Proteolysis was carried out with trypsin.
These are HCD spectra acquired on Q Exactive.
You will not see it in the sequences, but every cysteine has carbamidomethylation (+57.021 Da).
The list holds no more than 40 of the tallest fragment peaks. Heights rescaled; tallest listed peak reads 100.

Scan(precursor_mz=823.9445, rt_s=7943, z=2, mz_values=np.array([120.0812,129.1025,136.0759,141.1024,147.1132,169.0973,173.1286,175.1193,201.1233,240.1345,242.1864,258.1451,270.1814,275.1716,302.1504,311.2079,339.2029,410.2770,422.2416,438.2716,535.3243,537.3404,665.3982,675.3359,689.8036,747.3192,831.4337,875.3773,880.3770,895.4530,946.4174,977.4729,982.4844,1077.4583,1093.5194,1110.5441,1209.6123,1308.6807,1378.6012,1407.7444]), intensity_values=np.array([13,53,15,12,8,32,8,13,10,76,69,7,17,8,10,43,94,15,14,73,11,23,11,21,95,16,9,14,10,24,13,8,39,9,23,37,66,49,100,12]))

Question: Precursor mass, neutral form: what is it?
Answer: 1645.874 Da [(m/z − 1.00728) × 2].

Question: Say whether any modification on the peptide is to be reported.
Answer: None.

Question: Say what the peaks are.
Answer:
| m/z | ion |
|---|---|
| 147.1132 | y1 +K |
| 275.1716 | y2 +Q |
| 422.2416 | y3 +F |
| 535.3243 | y4 +L |
| 895.4530 | y8 |
| 982.4844 | y9 +S |
| 1110.5441 | y10 +Q |
| 1209.6123 | y11 +V |
| 1308.6807 | y12 +V |
| 1407.7444 | y13 +V |
| 169.0973 | b2 +PA |
| 240.1345 | b3 +A |
| 339.2029 | b4 +V |
| 438.2716 | b5 +V |
| 537.3404 | b6 +V |
| 665.3982 | b7 +Q |
| 129.1025 | y1-H2O |
| 258.1451 | y2-NH3 |
| 1093.5194 | y10-NH3 |
| 141.1024 | a2 |
| 311.2079 | a4 |
| 410.2770 | a5 |
| 270.1814 | internal AVV |
| 120.0812 | imm(F) |

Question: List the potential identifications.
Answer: PAAVVVQSGSSELFQK - 99%

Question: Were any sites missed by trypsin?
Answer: No missed cleavages.

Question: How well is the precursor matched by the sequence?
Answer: Theory gives m/z 823.9410; the error is then +4.2 ppm.

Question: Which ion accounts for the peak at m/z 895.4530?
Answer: You are looking at y8 at m/z 895.4530, which corresponds to the last 8 residues (GSSELFQK), charge 1+.

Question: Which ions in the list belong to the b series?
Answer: b2, b3, b4, b5, b6 and b7.